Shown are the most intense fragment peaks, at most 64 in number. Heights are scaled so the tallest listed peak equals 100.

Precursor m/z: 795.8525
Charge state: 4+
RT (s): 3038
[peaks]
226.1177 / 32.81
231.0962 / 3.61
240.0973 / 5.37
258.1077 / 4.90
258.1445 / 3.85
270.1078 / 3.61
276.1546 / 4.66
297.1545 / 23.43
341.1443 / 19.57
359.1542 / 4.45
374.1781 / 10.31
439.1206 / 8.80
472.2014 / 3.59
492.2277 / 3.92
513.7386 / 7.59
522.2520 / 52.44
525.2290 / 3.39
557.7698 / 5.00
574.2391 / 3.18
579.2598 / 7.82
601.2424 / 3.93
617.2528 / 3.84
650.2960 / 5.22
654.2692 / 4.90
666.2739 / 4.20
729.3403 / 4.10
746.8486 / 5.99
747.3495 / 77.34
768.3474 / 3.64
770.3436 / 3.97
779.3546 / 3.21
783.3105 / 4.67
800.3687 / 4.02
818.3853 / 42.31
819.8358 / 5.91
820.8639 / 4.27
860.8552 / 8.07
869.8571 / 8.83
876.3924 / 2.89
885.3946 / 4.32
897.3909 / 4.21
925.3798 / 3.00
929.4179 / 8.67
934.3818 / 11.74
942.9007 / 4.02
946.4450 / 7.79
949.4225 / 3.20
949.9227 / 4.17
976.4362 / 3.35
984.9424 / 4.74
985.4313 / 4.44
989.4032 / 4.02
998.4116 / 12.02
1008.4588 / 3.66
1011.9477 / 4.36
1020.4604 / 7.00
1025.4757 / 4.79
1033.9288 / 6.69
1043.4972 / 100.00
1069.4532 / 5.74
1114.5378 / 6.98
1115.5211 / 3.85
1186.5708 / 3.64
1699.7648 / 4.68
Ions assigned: {"276.15": "y2 +EK", "492.23": "y4 +SE", "579.26": "y5 +S", "650.30": "y6 +A", "747.35": "y7 +P", "374.18": "y7^2", "818.39": "y8 +A", "946.45": "y9 +Q", "1043.50": "y10 +P", "522.25": "y10^2", "1114.54": "y11 +A", "557.77": "y11^2", "929.42": "y19^2", "258.11": "b3 +AGE", "439.12": "b4 +T[+79.9663]", "869.86": "b17^2", "934.38": "b18^2 +E", "998.41": "b19^2 +Q", "1033.93": "b20^2 +A", "1069.45": "b21^2 +A", "258.14": "y2-18", "729.34": "y7-18", "800.37": "y8-18", "513.74": "y10-17^2", "985.43": "y20-17^2", "240.10": "b3-18", "341.14": "b4-98", "525.23": "b6-98", "654.27": "b7-98", "783.31": "b8-98", "770.34": "b16-98^2", "820.86": "b17-98^2", "860.86": "b17-18^2", "885.39": "b18-98^2", "925.38": "b18-18^2", "949.42": "b19-98^2", "989.40": "b19-18^2", "984.94": "b20-98^2", "1020.46": "b21-98^2", "226.12": "int. PQ", "231.10": "int. TE", "297.15": "int. APQ", "359.15": "int. TEQ", "472.20": "int. PASSE", "601.24": "int. PASSEE", "949.92": "b19-98^2 isotope"}
Leading candidate: AGET[+79.9663]PSEEKKGEGDAATEQAAPQAPASSEEK (50%) / AGETPS[+79.9663]EEKKGEGDAATEQAAPQAPASSEEK (45%)

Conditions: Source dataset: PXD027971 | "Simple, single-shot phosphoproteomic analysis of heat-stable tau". Species listed for the study: Macaca mulatta and Rattus norvegicus. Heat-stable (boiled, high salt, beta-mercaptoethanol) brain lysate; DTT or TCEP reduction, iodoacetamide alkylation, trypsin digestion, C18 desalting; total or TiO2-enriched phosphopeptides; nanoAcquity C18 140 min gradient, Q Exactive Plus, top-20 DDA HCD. Experimental condition: material: dorsolateral prefrontal cortex; time: 25.3 years of age; age group: aged; extract: heat-stable fraction, TiO2 phosphopeptide enrichment. Proteins were proteolysed with trypsin.